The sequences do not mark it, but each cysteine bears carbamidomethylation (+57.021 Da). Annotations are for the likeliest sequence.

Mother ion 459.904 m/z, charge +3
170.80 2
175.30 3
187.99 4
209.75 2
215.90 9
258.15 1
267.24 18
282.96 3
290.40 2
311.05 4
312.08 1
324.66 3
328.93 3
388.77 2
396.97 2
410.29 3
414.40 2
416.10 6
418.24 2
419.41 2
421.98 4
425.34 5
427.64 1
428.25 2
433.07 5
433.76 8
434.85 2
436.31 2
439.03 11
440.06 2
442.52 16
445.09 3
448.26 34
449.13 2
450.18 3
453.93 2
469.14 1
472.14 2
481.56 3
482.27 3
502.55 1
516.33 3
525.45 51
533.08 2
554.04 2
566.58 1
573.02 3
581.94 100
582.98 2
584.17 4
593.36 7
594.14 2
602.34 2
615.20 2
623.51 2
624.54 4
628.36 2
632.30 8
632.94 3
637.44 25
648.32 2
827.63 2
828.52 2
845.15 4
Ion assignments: y(4) 533.08; y(4)^2 267.24; y(8)^2 481.56; y(9)^2 +S 525.45; y(10)^2 +L 581.94; y(11)^2 +T 632.30; b(2) +NT 215.90; b(3) +L 328.93; b(4) +S 416.10; b(3)-18 311.05; b(6)-18 584.17; a(2) 187.99
Suggested sequence: NTLSSVKDDKDR - 0.99
Modifications: none; Formula: C55H96N18O23; Monoisotopic mass: 1376.6896 Da; Explained intensity: 51%; Cleavages seen: 5 of 11; Species: Trichococcus patagoniensis; Measured neutral mass: 1376.690 Da

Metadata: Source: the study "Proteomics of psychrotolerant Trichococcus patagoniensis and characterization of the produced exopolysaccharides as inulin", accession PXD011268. Taxonomy: Trichococcus patagoniensis. The sample: strain: DSM 18806T; material: cells; treatment: growth at 30 °C; extract: French press lysate, in-gel tryptic digest; fraction: gel slice c. Proteins were subjected to digestion with trypsin. Fragment spectra were generated by CID and measured on LTQ Orbitrap. The fragment scans are low resolution (about ±0.5 m/z).